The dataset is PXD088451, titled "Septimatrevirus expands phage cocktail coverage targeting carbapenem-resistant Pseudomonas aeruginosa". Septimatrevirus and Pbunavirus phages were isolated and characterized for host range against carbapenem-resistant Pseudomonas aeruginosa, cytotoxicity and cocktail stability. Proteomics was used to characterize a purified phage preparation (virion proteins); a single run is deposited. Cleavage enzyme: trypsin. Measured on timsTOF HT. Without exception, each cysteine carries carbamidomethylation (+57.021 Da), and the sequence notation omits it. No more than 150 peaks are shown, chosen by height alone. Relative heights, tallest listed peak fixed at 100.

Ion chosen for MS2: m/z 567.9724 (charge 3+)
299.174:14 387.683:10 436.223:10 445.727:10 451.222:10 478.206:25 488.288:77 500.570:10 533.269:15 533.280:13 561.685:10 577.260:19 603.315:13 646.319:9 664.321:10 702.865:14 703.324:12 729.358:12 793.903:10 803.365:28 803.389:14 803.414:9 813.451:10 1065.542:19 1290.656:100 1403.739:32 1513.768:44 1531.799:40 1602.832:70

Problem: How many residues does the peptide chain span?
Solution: Peptide length = 15 residues.

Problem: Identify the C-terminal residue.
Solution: K (lysine).

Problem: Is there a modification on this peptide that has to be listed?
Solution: No, nothing to report.

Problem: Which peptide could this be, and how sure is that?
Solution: VAQIPQHDPLDPMIK [near certain, 99%]

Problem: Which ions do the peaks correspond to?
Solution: 299.174 b3 | 436.223 b8-18^2 | 478.206 internal PQHD | 488.288 y4 | 533.269 y9^2 | 603.315 y5 | 813.451 y7 | 1065.542 y9 | 1290.656 y11 | 1403.739 y12 | 1513.768 y13-18 | 1531.799 y13 | 1602.832 y14

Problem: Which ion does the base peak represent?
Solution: The ion at m/z 1290.656 is y11, corresponding to the last 11 residues (PQHDPLDPMIK), charge 1+.